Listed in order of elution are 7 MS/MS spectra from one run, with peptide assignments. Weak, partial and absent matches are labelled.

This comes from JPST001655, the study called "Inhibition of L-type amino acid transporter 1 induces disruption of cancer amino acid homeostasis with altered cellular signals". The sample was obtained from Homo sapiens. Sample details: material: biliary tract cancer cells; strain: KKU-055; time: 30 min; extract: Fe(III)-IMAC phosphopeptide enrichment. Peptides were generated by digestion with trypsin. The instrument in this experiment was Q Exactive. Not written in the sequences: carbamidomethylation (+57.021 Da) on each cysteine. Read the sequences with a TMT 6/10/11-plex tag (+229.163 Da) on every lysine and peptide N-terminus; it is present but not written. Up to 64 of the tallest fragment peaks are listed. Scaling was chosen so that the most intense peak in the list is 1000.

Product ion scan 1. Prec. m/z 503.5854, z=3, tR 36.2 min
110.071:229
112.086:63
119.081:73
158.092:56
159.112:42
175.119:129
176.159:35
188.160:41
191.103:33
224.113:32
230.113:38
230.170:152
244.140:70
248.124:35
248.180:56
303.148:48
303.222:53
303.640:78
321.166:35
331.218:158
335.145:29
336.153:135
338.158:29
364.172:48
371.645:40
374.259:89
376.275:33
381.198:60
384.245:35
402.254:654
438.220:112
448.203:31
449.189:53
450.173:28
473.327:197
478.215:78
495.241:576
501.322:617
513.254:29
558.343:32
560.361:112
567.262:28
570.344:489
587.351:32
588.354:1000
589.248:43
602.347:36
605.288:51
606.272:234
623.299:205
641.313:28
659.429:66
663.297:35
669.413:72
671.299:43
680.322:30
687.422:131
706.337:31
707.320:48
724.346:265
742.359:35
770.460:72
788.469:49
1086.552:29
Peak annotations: 110.071: imm. H, 112.086: imm. R-NH3, 158.092: y(1)-NH3, 175.119: y(1), 191.103: y(3)-H3PO4(2+), 230.113: int. TQ, 230.170: whole tag, 244.140: y(2)-H3PO4, 248.124: y(5)-H3PO4(2+), 303.222: a(1), 331.218: b(1), 374.259: a(2), 381.198: y(3)-H3PO4, 384.245: b(2)-H2O, 402.254: b(2), 438.220: y(4)-H3PO4, 473.327: a(3), 495.241: y(5)-H3PO4, 501.322: b(3), 560.361: a(4), 570.344: b(4)-H2O, 588.354: b(4), 623.299: y(6)-H3PO4, 659.429: a(5), 669.413: b(5)-H2O, 687.422: b(5), 724.346: y(7)-H3PO4, 770.460: b(6)-H2O, 788.469: b(6)
Call: TAVSVTQGGHS(+79.97)R
ID confidence: 99%
Lower-ranked matches: n/a

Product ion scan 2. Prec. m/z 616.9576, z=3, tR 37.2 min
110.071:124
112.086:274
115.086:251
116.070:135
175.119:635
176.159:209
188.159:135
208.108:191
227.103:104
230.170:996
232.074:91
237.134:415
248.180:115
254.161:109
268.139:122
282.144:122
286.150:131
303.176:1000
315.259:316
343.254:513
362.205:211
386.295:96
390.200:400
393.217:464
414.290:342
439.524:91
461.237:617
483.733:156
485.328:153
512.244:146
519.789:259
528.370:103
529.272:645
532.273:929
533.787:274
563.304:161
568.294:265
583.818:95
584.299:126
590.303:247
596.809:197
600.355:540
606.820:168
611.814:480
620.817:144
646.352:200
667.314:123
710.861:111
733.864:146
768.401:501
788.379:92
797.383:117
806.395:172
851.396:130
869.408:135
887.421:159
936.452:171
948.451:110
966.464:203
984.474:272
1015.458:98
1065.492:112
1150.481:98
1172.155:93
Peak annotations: 112.086: imm. R-NH3, 175.119: y(1), 227.103: int. PE, 230.170: whole tag, 254.161: int. PR, 282.144: int. PPS, 286.150: y(2)-NH3, 303.176: y(2), 362.205: a(1), 390.200: b(1), 393.217: b(5)(2+), 461.237: b(2), 483.733: y(9)-H3PO4(2+), 512.244: y(4)-NH3, 529.272: y(4), 532.273: b(3), 533.787: b(8)(2+), 568.294: b(9)-H2O(2+), 584.299: parent-H3PO4(3+), 611.814: b(10)-H3PO4(2+), 768.401: b(5)-NH3, 869.408: y(8)-H3PO4, 966.464: y(9)-H3PO4
Call: CAAPRPPSSS(+79.97)PEQR
ID confidence: 75%
Lower-ranked matches: CAAPRPPSS(+79.97)SPEQR (prob. 20%)

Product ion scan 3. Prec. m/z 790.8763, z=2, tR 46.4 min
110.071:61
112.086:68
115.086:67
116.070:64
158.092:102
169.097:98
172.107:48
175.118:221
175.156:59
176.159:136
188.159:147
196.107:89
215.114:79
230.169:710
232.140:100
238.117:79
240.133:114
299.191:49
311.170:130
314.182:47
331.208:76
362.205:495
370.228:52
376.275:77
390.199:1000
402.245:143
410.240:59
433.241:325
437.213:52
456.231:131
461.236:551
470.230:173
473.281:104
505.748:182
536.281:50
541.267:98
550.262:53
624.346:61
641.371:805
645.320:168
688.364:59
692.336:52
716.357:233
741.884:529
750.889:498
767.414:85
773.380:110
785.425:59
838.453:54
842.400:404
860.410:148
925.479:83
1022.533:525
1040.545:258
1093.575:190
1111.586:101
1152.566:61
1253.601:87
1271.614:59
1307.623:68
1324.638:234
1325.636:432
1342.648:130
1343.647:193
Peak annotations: 112.086: imm. R-NH3, 158.092: y(1)-NH3, 169.097: int. AP, 175.118: y(1), 215.114: y(2)-NH3, 230.169: whole tag, 232.140: y(2), 240.133: int. PAA, 311.170: int. PAAA, 314.182: y(3)-NH3, 331.208: y(3), 362.205: a(1), 390.199: b(1), 402.245: y(4), 410.240: int. PAAAV, 433.241: a(2), 461.236: b(2), 473.281: y(5), 624.346: y(7)-NH3, 641.371: y(7), 645.320: b(4), 688.364: a(5), 716.357: b(5), 741.884: parent-H3PO4(2+), 767.414: y(9)-H3PO4, 773.380: b(6), 838.453: y(10)-H3PO4, 842.400: b(7)-H3PO4, 925.479: y(11)-H3PO4, 1022.533: y(12)-H3PO4, 1093.575: y(13)-H3PO4, 1152.566: b(11)-H3PO4
Call: CAPSAGS(+79.97)PAAAVGR
ID confidence: 99%
Lower-ranked matches: n/a
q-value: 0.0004

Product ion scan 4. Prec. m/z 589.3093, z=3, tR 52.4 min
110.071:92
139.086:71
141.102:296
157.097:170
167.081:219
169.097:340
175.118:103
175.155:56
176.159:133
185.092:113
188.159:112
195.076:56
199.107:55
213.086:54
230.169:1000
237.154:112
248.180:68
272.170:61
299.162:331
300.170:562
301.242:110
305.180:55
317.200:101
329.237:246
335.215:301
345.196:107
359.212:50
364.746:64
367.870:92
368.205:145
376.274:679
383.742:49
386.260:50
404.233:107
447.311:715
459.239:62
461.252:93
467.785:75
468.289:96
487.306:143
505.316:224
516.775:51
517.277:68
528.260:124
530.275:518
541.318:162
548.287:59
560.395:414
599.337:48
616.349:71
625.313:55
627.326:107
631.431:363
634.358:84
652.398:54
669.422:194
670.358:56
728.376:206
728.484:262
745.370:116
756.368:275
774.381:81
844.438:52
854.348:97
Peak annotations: 230.169: whole tag, 317.200: b(1), 364.746: y(5)(2+), 376.274: y(1), 404.233: b(2), 447.311: y(2), 461.252: b(3), 530.275: b(4)-H2O, 548.287: b(4), 560.395: y(3), 627.326: b(5)-H2O, 631.431: y(4), 728.484: y(5), 756.368: b(6)-H2O, 774.381: b(6)
Call: SSGSPEPS(+79.97)PAIAK
ID confidence: 50%
Lower-ranked matches: SSGS(+79.97)PEPSPAIAK (prob. 50%)

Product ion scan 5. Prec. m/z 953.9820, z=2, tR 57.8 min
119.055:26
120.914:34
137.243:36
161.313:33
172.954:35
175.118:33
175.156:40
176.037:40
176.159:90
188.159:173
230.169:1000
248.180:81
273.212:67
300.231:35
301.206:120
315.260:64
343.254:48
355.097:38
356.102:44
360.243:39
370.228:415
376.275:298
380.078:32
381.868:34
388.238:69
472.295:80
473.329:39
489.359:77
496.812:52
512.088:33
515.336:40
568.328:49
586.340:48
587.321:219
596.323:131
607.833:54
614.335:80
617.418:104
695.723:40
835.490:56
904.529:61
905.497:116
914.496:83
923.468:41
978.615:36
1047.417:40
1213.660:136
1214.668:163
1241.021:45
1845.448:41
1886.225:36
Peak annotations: 230.169: whole tag, 273.212: a(1), 301.206: b(1), 370.228: b(2)-H3PO4, 376.275: y(1), 489.359: y(2), 596.323: b(4)-H3PO4, 617.418: y(4), 904.529: y(7), 1213.660: y(10), 1214.668: y(10) isotope
Call: AS(+79.97)PEPPDSAEGALK
ID confidence: 95%
Lower-ranked matches: n/a

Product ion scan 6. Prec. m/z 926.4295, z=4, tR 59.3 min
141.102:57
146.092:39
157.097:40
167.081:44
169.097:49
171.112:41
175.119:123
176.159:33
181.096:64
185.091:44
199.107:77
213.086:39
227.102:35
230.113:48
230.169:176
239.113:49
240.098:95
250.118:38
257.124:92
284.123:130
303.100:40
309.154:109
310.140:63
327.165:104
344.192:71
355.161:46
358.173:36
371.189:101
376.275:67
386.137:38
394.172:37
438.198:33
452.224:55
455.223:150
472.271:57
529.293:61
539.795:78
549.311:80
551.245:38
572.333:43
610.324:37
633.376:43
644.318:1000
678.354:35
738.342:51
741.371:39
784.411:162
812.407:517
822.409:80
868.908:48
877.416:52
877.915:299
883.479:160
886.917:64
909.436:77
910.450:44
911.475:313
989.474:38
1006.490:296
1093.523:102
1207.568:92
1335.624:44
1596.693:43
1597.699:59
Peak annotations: 141.102: int. PA-CO, 157.097: int. PS-CO, 167.081: int. PS-H2O, 169.097: int. PA, 171.112: int. AV, 175.119: y(1), 181.096: int. PT-H2O, 185.091: int. PS, 199.107: int. PT, 213.086: int. DP, 227.102: int. PE, 230.113: int. TQ, 230.169: whole tag, 257.124: int. QQ, 284.123: int. DPA, 309.154: int. PTQ-H2O, 327.165: int. PTQ, 355.161: int. PEQ, 358.173: int. TQQ, 455.223: y(8)(2+), 472.271: b(3), 529.293: b(4), 549.311: y(4), 644.318: b(5), 678.354: y(5), 741.371: b(6), 784.411: a(7), 812.407: b(7), 822.409: y(7), 883.479: a(8), 886.917: y(16)-H3PO4(2+), 909.436: y(8), 911.475: b(8), 989.474: y(9)-NH3, 1006.490: y(9), 1093.523: y(10), 1207.568: y(11), 1335.624: y(12)
Call: GGQGDPAVPTQQPADPST(+79.97)PEQQNSPSGSEQFVR
ID confidence: 75%
Lower-ranked matches: GGQGDPAVPT(+79.97)QQPADPSTPEQQNSPSGSEQFVR (prob. 10%); GGQGDPAVPTQQPADPS(+79.97)TPEQQNSPSGSEQFVR (prob. 10%)

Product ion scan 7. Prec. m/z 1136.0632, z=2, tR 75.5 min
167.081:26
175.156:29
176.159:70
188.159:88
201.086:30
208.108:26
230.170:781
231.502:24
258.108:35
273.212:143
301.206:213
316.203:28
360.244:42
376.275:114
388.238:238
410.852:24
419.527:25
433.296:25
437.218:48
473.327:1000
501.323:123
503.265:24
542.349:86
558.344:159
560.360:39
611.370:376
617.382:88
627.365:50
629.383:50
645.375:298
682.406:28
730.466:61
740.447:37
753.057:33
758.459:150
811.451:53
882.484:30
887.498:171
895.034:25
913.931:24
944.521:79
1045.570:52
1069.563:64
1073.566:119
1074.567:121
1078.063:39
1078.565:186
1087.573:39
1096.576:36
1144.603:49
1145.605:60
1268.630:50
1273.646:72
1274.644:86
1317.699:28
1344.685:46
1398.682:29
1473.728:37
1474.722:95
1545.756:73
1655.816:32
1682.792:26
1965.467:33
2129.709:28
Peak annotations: 201.086: int. EA, 230.170: whole tag, 258.108: int. GEA, 273.212: a(1), 301.206: b(1), 360.244: a(2), 376.275: y(1), 388.238: b(2), 473.327: y(2), 501.323: b(3), 542.349: y(3)-H2O, 558.344: b(4), 560.360: y(3), 617.382: a(5), 627.365: b(5)-H2O, 629.383: y(4)-H3PO4, 645.375: b(5), 730.466: a(6), 740.447: b(6)-H2O, 758.459: b(6), 887.498: b(7), 944.521: b(8), 1045.570: a(9), 1073.566: b(9), 1074.567: b(9) isotope, 1144.603: b(10), 1145.605: b(10) isotope, 1273.646: b(11), 1274.644: b(11) isotope, 1344.685: b(12), 1473.728: b(13)
Call: ASLGSLEGEAEAEAS(+79.97)SPK
ID confidence: 50%
Lower-ranked matches: ASLGSLEGEAEAEASS(+79.97)PK (prob. 45%)